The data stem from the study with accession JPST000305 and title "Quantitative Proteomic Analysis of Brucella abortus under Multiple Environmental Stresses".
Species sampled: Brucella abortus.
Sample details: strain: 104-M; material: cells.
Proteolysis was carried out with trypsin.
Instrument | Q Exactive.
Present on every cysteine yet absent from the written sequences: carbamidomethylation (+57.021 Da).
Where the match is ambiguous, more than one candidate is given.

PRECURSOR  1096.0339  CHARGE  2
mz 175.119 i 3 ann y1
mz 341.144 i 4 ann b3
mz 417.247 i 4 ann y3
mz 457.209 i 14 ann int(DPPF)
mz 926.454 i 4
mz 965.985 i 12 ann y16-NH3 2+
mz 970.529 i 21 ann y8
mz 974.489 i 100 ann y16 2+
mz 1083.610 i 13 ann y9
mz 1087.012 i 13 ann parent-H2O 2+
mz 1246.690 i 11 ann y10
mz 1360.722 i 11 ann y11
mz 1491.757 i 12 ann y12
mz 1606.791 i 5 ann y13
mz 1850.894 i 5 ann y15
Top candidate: QDPPFDMNYITTTHLLER
Match confidence: 99%
Other possibilities: none in contention
Modified residues: none
Chemical formula: C97H147N25O31S
Intensity explained: 98%
Source protein: Glutathione synthetase (gshB, Q57AD1)
Protein positions: 88-105
Protein's organism: Brucella abortus
Order not fixed by the main ion series: Q1-D2, P4-F5, T11-L15, L16-E17